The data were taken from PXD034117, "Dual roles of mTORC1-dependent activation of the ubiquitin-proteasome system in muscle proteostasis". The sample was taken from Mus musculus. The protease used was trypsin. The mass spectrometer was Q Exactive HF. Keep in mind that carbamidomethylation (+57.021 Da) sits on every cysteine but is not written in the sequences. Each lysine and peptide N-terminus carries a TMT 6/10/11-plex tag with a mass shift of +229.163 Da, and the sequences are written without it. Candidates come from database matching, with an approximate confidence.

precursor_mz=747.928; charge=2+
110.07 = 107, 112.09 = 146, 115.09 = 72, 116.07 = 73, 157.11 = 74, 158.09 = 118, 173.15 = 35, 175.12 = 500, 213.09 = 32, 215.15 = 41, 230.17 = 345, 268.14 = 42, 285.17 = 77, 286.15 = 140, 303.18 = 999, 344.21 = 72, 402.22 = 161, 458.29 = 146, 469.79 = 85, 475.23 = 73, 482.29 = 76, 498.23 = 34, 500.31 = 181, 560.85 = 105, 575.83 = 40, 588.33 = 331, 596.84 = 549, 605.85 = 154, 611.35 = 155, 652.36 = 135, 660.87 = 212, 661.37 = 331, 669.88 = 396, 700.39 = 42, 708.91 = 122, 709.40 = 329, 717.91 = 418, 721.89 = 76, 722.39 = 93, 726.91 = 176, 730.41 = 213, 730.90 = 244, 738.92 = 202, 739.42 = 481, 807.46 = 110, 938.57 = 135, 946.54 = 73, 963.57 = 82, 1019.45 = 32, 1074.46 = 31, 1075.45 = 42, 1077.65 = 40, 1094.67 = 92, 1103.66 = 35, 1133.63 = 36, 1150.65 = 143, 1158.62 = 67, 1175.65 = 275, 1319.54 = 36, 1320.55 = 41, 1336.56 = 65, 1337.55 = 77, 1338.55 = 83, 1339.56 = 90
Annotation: 175.12 y(1); 303.18 y(2); 344.21 b(1); 500.31 b(2); 1077.65 b(7); 596.84 b(8)++; 660.87 b(9)++; 157.11 y(1)-H2O; 158.09 y(1)-NH3; 285.17 y(2)-H2O; 286.15 y(2)-NH3; 498.23 y(4)-NH3; 1133.63 y(9)-H2O; 611.35 b(3)-NH3; 963.57 b(6)-NH3; 482.29 b(6)-NH3++; 1175.65 b(8)-NH3; 588.33 b(8)-NH3++; 652.36 b(9)-NH3++; 738.92 precursor-H2O++; 739.42 precursor-NH3++; 213.09 PD internal; 112.09 Imm-R-NH3; 230.17 tag ion
Match: NRQPVRPDQR
Confidence: 99%
PTMs: only the fixed ones; Monoisotopic mass: 1493.8378 Da; Explained intensity: 53%; Taxon: Mus musculus